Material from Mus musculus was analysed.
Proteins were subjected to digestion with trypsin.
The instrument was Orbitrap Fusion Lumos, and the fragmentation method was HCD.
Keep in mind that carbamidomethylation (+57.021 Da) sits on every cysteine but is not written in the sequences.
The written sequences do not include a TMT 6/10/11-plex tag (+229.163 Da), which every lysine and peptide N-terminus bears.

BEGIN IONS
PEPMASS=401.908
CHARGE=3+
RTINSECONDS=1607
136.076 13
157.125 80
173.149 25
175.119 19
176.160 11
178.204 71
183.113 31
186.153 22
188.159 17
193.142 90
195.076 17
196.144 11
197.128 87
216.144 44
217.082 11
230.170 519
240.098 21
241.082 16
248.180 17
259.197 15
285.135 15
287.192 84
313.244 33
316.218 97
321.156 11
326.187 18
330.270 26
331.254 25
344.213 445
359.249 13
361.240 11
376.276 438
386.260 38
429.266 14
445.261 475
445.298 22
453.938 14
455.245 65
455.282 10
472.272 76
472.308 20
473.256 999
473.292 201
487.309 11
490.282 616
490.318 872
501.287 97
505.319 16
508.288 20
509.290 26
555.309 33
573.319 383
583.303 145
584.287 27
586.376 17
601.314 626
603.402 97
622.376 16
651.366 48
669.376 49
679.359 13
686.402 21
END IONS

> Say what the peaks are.
473.26 = b(3); 490.32 = y(2); 601.31 = b(4); 230.17 = whole tag; 445.26 = a(3); 344.21 = b(2); 376.28 = y(1); 573.32 = a(4); 473.29 = y(2)-NH3; 583.30 = b(4)-H2O; 603.40 = y(3); 316.22 = a(2); 287.19 = b(1); 455.25 = b(3)-H2O; 584.29 = b(4)-NH3; 472.31 = y(2)-H2O; 586.38 = y(3)-NH3; 259.20 = a(1); 359.25 = y(1)-NH3

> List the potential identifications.
GGEQINK [very high, 98%]

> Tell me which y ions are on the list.
y1, y2 and y3.